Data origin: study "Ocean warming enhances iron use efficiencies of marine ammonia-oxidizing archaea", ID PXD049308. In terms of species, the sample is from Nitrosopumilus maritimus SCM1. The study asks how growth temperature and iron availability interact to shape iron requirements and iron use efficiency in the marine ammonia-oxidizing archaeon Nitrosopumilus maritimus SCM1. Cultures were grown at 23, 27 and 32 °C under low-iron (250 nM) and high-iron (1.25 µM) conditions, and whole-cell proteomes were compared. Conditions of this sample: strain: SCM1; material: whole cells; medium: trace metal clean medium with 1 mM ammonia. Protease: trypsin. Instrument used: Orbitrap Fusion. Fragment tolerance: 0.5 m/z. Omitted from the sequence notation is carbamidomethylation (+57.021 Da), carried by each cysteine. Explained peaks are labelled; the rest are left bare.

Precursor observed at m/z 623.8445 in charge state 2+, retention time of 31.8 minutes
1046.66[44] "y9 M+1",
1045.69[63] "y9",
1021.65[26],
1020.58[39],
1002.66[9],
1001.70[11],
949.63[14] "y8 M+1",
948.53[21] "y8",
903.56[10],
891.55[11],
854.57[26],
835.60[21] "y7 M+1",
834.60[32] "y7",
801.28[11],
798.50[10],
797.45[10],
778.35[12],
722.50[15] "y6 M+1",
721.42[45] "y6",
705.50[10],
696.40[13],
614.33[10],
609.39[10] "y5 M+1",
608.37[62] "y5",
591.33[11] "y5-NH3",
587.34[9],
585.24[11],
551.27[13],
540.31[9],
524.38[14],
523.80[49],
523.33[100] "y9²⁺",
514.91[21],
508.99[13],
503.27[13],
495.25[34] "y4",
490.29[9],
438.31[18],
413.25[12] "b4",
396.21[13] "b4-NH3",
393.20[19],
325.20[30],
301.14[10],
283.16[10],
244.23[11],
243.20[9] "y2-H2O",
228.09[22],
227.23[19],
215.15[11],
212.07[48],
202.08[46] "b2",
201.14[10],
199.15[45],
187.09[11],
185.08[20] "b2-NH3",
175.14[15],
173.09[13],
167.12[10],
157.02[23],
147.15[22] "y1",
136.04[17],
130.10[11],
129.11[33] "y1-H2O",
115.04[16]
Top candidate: SNPNLLLSFNK (99%)
Chemical formula: C56H91N15O17
Calculated mass: 1245.6717 Da
Backbone bonds with an ion: 7 of 10
Protein: Iron (Metal) dependent repressor, DtxR family (Nmar_1664, A9A1P5)
Organism: Nitrosopumilus maritimus
Measured neutral mass: 1245.674 Da